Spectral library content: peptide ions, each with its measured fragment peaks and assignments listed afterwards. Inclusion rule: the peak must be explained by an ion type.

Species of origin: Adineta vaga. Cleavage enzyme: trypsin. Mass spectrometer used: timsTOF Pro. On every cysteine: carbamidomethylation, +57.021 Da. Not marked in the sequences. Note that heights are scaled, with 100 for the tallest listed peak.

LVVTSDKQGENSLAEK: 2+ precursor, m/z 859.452
258.145 12 y2-H2O
276.158 9 y2
312.229 23 b3
347.194 19 y3
403.185 15 VTSD internal
413.278 9 b4
460.282 14 y4
482.297 10 b5-H2O
547.306 20 y5
615.335 8 b6
620.816 9 b12-H2O^2+
629.820 12 b12^2+
653.314 15 y12^2+
661.351 27 y6
703.842 53 y13^2+
721.883 13 b14^2+
743.429 23 b7
744.375 11 y14-H2O^2+
744.862 11 y14-NH3^2+
753.377 100 y14^2+
802.915 19 y15^2+
847.416 56 y8
850.447 33 prec-H2O^2+
850.946 62 prec-NH3^2+
853.482 17 b8-H2O
871.490 31 b8
975.475 41 y9
1057.556 11 b10
1103.579 33 y10
1218.603 18 y11
1305.623 15 y12
1406.673 18 y13
Est. probability: 0.99